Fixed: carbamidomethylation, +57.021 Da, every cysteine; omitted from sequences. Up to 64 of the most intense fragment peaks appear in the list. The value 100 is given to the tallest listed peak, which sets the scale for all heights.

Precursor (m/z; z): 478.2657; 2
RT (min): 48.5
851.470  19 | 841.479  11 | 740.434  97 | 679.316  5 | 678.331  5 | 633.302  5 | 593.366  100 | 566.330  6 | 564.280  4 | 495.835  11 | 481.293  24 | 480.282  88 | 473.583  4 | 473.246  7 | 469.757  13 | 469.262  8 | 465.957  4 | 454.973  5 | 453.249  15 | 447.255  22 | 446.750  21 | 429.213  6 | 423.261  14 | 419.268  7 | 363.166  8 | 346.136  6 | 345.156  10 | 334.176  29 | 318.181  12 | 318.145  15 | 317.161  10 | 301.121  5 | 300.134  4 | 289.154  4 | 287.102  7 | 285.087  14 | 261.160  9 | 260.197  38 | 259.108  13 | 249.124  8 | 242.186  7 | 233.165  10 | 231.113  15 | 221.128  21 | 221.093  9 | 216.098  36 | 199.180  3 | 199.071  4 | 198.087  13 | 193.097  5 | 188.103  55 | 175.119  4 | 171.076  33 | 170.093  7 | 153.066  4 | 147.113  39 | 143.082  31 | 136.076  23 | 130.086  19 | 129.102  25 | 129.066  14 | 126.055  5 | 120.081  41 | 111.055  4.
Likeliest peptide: NTFLGYLK, firm, 99%
Modifications: none
Calculated monoisotopic mass: 954.5175 Da
Protein match: Glutamyl-tRNA(Gln) amidotransferase subunit B, mitochondrial (GATB, O75879)
Position in protein: 428-435
Protein's organism: Homo sapiens
Order not fixed by the main ion series: none
What each peak is:
851.470  19 "none" | 841.479  11 "y7" | 740.434  97 "y6" | 679.316  5 "b6-NH3" | 678.331  5 "b6-H2O" | 633.302  5 "none" | 593.366  100 "y5" | 566.330  6 "none" | 564.280  4 "none" | 495.835  11 "none" | 481.293  24 "none" | 480.282  88 "y4" | 473.583  4 "none" | 473.246  7 "none" | 469.757  13 "parent-NH3^2" | 469.262  8 "parent-H2O^2" | 465.957  4 "none" | 454.973  5 "none" | 453.249  15 "none" | 447.255  22 "none" | 446.750  21 "none" | 429.213  6 "none" | 423.261  14 "y3" | 419.268  7 "none" | 363.166  8 "b3" | 346.136  6 "b3-NH3" | 345.156  10 "b3-H2O" | 334.176  29 "int LGY" | 318.181  12 "int FLG" | 318.145  15 "none" | 317.161  10 "none" | 301.121  5 "none" | 300.134  4 "none" | 289.154  4 "none" | 287.102  7 "none" | 285.087  14 "none" | 261.160  9 "int FL" | 260.197  38 "y2" | 259.108  13 "none" | 249.124  8 "int TF" | 242.186  7 "y2-H2O" | 233.165  10 "int FL-CO" | 231.113  15 "int TF-H2O" | 221.128  21 "int TF-CO" | 221.093  9 "int GY" | 216.098  36 "b2" | 199.180  3 "none" | 199.071  4 "b2-NH3" | 198.087  13 "b2-H2O" | 193.097  5 "int GY-CO" | 188.103  55 "a2" | 175.119  4 "none" | 171.076  33 "none" | 170.093  7 "none" | 153.066  4 "none" | 147.113  39 "y1" | 143.082  31 "none" | 136.076  23 "imm(Y)" | 130.086  19 "y1-NH3" | 129.102  25 "y1-H2O" | 129.066  14 "none" | 126.055  5 "none" | 120.081  41 "imm(F)" | 111.055  4 "none".

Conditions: Taxonomy: Homo sapiens. Peptide fragmentation: HCD.